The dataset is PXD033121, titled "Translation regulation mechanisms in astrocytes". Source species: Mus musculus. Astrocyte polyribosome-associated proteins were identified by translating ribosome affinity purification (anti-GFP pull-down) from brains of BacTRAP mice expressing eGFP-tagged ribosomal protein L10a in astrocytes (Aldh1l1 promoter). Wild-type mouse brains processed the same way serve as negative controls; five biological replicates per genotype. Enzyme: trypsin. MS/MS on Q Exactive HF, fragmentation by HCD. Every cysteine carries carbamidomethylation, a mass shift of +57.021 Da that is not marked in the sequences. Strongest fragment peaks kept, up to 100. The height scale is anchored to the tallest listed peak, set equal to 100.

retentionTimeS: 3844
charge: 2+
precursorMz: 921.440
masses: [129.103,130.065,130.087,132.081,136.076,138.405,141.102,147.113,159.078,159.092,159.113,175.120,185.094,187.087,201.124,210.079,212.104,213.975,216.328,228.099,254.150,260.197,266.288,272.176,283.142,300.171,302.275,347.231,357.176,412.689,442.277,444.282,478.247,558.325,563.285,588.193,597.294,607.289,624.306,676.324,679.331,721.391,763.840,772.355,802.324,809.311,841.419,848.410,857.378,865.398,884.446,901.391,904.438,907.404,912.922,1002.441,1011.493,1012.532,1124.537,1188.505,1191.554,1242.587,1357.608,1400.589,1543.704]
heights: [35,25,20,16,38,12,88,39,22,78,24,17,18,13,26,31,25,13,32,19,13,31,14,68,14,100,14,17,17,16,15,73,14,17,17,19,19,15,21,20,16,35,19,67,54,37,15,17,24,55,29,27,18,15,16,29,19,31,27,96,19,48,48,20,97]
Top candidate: IWWNDDKYYNPSLK (confidence 0.90)
Modifications: none
Bonds covered: 10 of 13
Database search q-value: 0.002
Protein match: Immunoglobulin heavy variable V8-5 (Ighv8-5, A0A0A6YY60)
Location: 72-85
Termini: one end was not made by the enzyme
Peaks accounted for: y(1)-H2O+ at 129.103, y(1)-NH3+ at 130.087, Imm-Y at 136.076, y(1)+ at 147.113, Imm-W at 159.092, y(2)+ at 260.197, a(2)+ at 272.176, b(2)+ at 300.171, y(3)+ at 347.231, y(4)+ at 444.282, y(5)+ at 558.325, y(6)+ at 721.391, b(13)++ at 848.410, y(7)+ at 884.446, prec-NH3++ at 912.922, y(8)+ at 1012.532, y(10)+ at 1242.587